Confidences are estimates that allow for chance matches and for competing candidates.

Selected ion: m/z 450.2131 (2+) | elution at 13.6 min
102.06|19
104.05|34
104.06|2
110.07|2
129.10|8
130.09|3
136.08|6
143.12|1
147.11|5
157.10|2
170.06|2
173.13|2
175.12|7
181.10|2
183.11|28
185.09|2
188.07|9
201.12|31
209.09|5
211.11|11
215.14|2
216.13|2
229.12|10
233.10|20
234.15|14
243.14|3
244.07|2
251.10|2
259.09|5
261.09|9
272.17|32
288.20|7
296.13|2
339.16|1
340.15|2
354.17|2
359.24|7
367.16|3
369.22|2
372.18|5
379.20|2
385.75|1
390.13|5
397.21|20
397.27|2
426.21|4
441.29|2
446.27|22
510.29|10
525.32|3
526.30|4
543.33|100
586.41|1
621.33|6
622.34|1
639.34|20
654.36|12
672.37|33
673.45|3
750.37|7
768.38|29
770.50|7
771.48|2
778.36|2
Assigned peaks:
147.11,y(1) +K
234.15,y(2) +S
397.21,y(3) +Y
510.29,y(4) +I
639.34,y(5) +E
768.38,y(6) +E
261.09,b(2) +ME
390.13,b(3) +E
129.10,y(1)-H2O
130.09,y(1)-NH3
216.13,y(2)-H2O
379.20,y(3)-H2O
621.33,y(5)-H2O
750.37,y(6)-H2O
233.10,a(2)
354.17,int(EEI-H2O)
372.18,int(EEI)
102.06,immonium E
104.05,immonium M
136.08,immonium Y
Assignment: MEEIYSK (99%)
Formula: C39H62N8O14S; Theoretical neutral mass: 898.4106 Da; Mass error: +1.1 ppm; Share of listed intensity explained: 37%; Source protein: DUF2193 domain-containing protein (MMP0961, Q6LYM9); Residues: 1-7; Organism: Methanococcus maripaludis; Measured neutral mass: 898.412 Da

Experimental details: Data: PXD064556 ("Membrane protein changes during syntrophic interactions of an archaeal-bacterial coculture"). The study covers Nitratidesulfovibrio vulgaris str. Hildenborough and Methanococcus maripaludis S2. The peptides result from digestion with trypsin. How were the spectra acquired? On Orbitrap Exploris 480, using HCD.